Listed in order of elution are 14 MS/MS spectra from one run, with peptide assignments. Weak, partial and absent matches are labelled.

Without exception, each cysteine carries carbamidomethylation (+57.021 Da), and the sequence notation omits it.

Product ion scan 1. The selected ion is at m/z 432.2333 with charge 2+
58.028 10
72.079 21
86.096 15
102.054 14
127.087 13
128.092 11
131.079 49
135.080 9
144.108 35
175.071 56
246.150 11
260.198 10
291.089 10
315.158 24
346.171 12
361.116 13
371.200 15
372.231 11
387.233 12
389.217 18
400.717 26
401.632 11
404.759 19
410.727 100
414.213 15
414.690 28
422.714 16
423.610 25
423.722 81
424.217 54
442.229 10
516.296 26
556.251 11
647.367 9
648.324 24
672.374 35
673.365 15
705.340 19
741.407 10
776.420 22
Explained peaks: nothing assigned
ID: none found

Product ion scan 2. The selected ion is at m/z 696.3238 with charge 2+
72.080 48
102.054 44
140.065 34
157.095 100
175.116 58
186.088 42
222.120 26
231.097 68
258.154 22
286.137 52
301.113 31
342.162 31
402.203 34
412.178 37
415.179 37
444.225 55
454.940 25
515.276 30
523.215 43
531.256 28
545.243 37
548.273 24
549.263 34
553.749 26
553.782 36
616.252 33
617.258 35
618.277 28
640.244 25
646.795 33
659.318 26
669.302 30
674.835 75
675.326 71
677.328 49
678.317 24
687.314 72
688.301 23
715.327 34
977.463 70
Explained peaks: immonium V at 72.080, immonium E at 102.054, b2 at 157.095, y1 at 175.116, b3 at 286.137, b4 at 415.179, y3-NH3 at 444.225, y4-NH3 at 531.256, y10-NH3++ at 545.243, y4 at 548.273, y10++ at 553.749, b7 at 616.252, y11++ at 618.277, y12++ at 646.795, y5-H2O at 659.318, y5 at 677.328, parent-H2O++ at 687.314, b8 at 715.327, y9 at 977.463
ID: VGEEGGSVESK(+43.01)DR, 55%

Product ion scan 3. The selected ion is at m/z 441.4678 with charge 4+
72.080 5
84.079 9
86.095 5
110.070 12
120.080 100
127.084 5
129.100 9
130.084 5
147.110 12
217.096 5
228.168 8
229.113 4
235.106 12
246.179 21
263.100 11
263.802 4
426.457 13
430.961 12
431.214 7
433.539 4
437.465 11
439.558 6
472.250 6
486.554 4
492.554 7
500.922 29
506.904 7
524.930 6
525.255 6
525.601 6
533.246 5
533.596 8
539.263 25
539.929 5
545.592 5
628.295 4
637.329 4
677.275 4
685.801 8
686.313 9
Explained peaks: nothing assigned
ID: none found

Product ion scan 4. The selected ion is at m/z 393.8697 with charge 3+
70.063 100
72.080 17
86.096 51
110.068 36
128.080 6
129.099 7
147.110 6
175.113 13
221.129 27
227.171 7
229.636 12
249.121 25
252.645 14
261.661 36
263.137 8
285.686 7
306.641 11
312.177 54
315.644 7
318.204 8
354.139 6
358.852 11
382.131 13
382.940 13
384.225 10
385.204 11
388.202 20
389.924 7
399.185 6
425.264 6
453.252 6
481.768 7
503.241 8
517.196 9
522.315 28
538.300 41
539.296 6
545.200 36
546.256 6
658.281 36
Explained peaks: immonium P at 70.063, immonium L/I at 86.096, y4++ at 261.661, y2 at 312.177, y5++ at 318.204, a3 at 354.139, b3 at 382.131, y3 at 425.264, b8++ at 503.241, y4 at 522.315, b4 at 545.200, b5 at 658.281
ID: (+27.99)-TDHYLPIHR, 70%; T(+27.99)DHYLPIHR, 10%
The doubt is over which residue is modified.

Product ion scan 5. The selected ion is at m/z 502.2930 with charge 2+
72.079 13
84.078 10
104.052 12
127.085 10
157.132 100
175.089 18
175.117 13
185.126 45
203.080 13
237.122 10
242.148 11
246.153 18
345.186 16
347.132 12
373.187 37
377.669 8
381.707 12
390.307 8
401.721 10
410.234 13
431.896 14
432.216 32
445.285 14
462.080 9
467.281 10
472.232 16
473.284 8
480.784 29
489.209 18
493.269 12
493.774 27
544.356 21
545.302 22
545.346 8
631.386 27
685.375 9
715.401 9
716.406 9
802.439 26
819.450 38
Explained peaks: immonium V at 72.079, immonium M at 104.052, a2 at 157.132, y1 at 175.117, b2 at 185.126, b3 at 242.148, b4 at 373.187, y7-NH3++ at 401.721, y7++ at 410.234, y3 at 445.285, parent-NH3++ at 493.774, y4 at 544.356, y5 at 631.386, y7 at 819.450
ID: ALGMSVVK(+43.01)R, 85%

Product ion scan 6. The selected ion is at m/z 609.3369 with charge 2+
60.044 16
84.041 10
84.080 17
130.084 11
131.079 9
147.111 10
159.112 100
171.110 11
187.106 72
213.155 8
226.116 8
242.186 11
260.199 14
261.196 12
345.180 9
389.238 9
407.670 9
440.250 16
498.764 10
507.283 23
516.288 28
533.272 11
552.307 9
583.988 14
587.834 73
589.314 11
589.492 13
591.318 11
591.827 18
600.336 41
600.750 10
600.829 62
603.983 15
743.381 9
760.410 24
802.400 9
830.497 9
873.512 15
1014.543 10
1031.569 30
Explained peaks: a1 at 60.044, immonium K-NH3 at 84.080, y1-NH3 at 130.084, y1 at 147.111, a2 at 159.112, b2 at 187.106, b3-H2O at 226.116, y2-H2O at 242.186, y2 at 260.199, b4 at 345.180, y3 at 389.238, b5-H2O at 440.250, y9-H2O++ at 507.283, y9++ at 516.288, y5 at 589.314, parent-H2O++ at 600.336, parent-NH3++ at 600.829, y6-NH3 at 743.381, y6 at 760.410, y7 at 873.512, y9-NH3 at 1014.543, y9 at 1031.569
ID: SVGTLK(+43.01)EAELK, 90%

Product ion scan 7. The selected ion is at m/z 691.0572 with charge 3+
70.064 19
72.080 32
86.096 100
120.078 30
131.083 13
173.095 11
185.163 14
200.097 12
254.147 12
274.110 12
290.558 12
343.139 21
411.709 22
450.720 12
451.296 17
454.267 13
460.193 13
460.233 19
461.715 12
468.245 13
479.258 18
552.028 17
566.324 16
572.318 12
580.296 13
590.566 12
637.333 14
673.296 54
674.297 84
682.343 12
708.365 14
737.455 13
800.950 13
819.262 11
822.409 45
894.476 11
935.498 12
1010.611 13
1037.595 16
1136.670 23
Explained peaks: immonium P at 70.064, immonium V at 72.080, immonium L/I at 86.096, immonium F at 120.078, a2 at 131.083, b3-H2O at 254.147, y9++ at 411.709, internal LKPD at 454.267, y10++ at 468.245, y5 at 479.258, b6-H2O at 566.324, y7 at 637.333, y8 at 708.365, y16++ at 800.950, y9 at 822.409, y10 at 935.498, b10 at 1037.595, b11 at 1136.670
ID: ASIQALKPDLVINAGTAGGFK, 90%
Cleavage: one end was not made by the enzyme

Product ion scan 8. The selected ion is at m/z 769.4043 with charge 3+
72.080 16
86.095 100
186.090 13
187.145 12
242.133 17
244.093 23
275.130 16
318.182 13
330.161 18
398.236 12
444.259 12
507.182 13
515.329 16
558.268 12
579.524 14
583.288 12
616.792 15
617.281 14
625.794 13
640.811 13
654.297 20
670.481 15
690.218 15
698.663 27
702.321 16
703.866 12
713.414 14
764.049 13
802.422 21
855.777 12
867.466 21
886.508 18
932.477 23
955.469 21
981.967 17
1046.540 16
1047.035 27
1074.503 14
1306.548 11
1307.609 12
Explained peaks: immonium V at 72.080, immonium L/I at 86.095, a2 at 187.145, b3 at 330.161, y4 at 515.329, b5 at 558.268, y13++ at 703.866, y15-NH3++ at 802.422, y8 at 886.508, y17++ at 932.477, y19++ at 1046.540, y19++ isotope at 1047.035, b12 at 1307.609
ID: LTDLDQTIEQAGIANSVVIQR with a sodium ion in place of a proton (+21.982 Da) (unlocalised), 40%

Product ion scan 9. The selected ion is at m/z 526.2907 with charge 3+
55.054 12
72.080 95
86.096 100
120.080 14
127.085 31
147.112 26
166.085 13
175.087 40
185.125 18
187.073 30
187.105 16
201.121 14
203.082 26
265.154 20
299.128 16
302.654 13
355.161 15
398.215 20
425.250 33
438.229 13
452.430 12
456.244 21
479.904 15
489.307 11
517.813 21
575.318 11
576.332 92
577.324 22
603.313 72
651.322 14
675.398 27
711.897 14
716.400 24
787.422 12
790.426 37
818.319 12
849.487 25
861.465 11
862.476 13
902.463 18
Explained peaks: immonium V at 72.080, immonium L/I at 86.096, immonium F at 120.080, y1 at 147.112, internal VS at 187.105, b4-H2O at 438.229, b4 at 456.244, y4 at 489.307, a5 at 575.318, y5 at 576.332, b5 at 603.313, y6 at 675.398, b6 at 716.400, b7 at 787.422, y7 at 790.426, y8 at 861.465, b8 at 902.463
ID: (+27.99)-KGELFLADVSTQLK, 75%

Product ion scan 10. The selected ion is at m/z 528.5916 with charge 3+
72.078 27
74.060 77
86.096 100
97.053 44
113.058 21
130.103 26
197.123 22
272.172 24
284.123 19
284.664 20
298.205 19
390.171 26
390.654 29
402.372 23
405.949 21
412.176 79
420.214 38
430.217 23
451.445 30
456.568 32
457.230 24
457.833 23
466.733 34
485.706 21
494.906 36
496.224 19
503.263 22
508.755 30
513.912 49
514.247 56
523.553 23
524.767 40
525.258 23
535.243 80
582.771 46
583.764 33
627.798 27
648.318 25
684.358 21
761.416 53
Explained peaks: immonium V at 72.078, a1 at 74.060, immonium L/I at 86.096, y4 at 420.214, y13+++ at 494.906, y9++ at 514.247, y5 at 535.243, y11++ at 627.798, y6 at 648.318, y12++ at 684.358, y7 at 761.416
ID: TDIQVLDLLDTGSR plus a calcium ion in place of two protons (+37.947 Da), site not determined, 90%

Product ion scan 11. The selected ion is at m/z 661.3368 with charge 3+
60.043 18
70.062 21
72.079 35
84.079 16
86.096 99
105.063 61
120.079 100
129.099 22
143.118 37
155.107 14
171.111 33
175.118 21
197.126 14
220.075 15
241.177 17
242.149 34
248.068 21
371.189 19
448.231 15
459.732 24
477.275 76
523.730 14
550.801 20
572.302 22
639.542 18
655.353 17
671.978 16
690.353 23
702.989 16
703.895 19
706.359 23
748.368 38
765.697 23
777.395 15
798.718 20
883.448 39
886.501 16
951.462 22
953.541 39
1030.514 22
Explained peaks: immonium S at 60.043, immonium K-NH3 at 84.079, immonium L/I at 86.096, immonium F at 120.079, a2 at 143.118, b2 at 171.111, b3 at 242.149, b4 at 371.189, b8++ at 459.732, b10-H2O++ at 550.801, y6 at 706.359, y7 at 777.395, y9 at 951.462
ID: GLAEFTQK(+43.01)LSSATTDLEK, 35%

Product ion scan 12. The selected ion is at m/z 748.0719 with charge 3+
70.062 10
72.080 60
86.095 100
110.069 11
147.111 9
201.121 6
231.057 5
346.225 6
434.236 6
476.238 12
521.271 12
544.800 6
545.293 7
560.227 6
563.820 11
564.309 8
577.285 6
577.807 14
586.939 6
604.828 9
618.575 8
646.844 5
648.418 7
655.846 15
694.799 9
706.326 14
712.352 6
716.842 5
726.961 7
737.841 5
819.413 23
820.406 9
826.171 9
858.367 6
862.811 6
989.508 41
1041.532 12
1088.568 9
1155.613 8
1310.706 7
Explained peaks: immonium V at 72.080, immonium L/I at 86.095, immonium H at 110.069, y1 at 147.111, b3-H2O at 346.225, y4 at 476.238, b8++ at 521.271, y10++ at 544.800, y5 at 577.285, b9++ at 577.807, b11-H2O++ at 646.844, b5 at 648.418, b11++ at 655.846, y6 at 706.326, y7 at 819.413, y9 at 989.508, b8 at 1041.532, y10 at 1088.568, b11 at 1310.706
ID: HLILK(+43.01)YDDIVGILETDDVK, 85%

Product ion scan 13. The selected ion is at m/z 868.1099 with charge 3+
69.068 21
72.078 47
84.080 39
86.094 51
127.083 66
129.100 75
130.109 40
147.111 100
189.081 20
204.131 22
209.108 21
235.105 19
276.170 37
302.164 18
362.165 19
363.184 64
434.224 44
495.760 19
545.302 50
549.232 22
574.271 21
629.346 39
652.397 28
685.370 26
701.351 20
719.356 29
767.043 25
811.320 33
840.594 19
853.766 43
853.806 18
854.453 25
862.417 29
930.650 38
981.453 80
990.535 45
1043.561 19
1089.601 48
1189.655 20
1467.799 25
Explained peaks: immonium V at 72.078, immonium K-NH3 at 84.080, immonium L/I at 86.094, y1 at 147.111, internal FK at 276.170, y3 at 363.184, y4 at 434.224, b8++ at 495.760, b9++ at 545.302, internal DFK(+43.01)D at 549.232, y7-H2O at 701.351, y7 at 719.356, parent-NH3+++ at 862.417, y9 at 981.453, b8 at 990.535, b9 at 1089.601
ID: LFKPFDELVVDFK(+43.01)DFDVAASEK, 40%

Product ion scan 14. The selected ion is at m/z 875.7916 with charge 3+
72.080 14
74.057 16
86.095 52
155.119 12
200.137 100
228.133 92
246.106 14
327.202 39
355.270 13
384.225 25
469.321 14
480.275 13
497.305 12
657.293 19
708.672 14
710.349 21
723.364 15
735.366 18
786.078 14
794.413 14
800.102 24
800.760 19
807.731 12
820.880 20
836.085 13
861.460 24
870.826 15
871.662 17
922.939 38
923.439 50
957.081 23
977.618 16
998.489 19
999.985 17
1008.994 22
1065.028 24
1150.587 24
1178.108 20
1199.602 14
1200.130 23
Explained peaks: immonium V at 72.080, immonium L/I at 86.095, a2 at 200.137, b2 at 228.133, b3 at 327.202, b4 at 384.225, b5-NH3 at 480.275, b5 at 497.305, y5 at 657.293, y16++ at 922.939, y16++ isotope at 923.439, y8 at 998.489, y17-NH3++ at 999.985, y18++ at 1065.028, y21++ at 1199.602
ID: NIVGILK(+43.01)GFDQATNIILDESHER, 40%

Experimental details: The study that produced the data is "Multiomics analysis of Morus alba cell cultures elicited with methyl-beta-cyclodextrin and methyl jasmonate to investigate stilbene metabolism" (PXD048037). The biological source of the sample is Morus alba. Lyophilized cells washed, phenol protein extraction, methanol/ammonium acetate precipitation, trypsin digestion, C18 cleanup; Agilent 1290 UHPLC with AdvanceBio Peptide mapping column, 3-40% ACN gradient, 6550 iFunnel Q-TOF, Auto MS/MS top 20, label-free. Recorded for this sample: material: suspension culture cells; extract: total protein, phenol extraction, tryptic digest. The enzyme used for digestion was trypsin. Instrument: 6550 iFunnel Q-TOF LC/MS (fragmentation by CID).